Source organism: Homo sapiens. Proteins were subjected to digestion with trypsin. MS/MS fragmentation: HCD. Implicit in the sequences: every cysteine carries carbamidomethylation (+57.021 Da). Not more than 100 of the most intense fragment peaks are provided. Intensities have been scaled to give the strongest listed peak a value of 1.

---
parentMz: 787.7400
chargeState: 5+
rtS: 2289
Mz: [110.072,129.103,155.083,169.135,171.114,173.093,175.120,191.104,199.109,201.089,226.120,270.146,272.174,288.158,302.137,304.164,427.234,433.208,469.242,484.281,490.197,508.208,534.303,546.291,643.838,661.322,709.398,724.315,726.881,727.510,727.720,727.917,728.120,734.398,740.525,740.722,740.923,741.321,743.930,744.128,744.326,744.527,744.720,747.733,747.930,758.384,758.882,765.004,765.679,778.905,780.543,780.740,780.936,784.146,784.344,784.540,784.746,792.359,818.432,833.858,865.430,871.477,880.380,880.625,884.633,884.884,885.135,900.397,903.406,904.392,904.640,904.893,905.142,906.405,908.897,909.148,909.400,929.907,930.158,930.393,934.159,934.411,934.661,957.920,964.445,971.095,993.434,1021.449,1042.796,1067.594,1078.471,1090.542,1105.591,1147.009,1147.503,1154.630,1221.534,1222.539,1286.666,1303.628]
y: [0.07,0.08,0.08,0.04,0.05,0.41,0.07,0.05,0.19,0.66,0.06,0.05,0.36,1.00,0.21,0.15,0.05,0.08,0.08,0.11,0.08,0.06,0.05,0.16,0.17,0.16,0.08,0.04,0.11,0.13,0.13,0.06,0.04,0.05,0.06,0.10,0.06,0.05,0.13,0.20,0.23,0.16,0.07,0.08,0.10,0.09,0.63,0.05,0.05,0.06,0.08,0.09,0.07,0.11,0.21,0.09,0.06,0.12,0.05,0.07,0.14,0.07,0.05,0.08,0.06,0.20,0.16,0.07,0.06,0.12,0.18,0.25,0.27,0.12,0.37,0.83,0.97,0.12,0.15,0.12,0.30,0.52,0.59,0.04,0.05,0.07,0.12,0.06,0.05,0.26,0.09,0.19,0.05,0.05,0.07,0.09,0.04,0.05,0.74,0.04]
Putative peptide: AETPSAN(deam)HSESDSLSQHNDFLSDKDNNSNMDIEER (confidence 40%); or AETPSANHSESDSLSQHNDFLSDKDNNSNMDIEER isolated at M+1 (confidence 30%); or AETPSANHSESDSLSQ(deam)HNDFLSDKDNNSNMDIEER (confidence 25%); or AETPSANHSESDSLSQHN(deam)DFLSDKDNNSNMDIEER (confidence 5%)
Source protein: YEATS domain-containing protein 2 (YEATS2, Q9ULM3)
Location: 130-164
Taxon: Homo sapiens
Neutral mass: 3933.664 Da
Matched peaks (top candidate):
ion	m/z
immonium H	110.07
a2	173.09
y1	175.12
b2	201.09
b3	302.14
y2	304.16
y3	433.21
y4	546.29
y5	661.32
y12-NH3²⁺	724.32
y19³⁺	765.00
prec-H2O⁵⁺	784.15
prec-NH3⁵⁺	784.34
prec-NH3⁵⁺+i	784.54
prec-NH3⁵⁺+2i	784.75
y6	792.36
y14²⁺	833.86
y23³⁺	903.41
y7	906.41
y8	993.43
y17²⁺	1021.45
y18²⁺	1078.47
y19²⁺	1147.01
y19²⁺+i	1147.50
y10	1221.53
y10+i	1222.54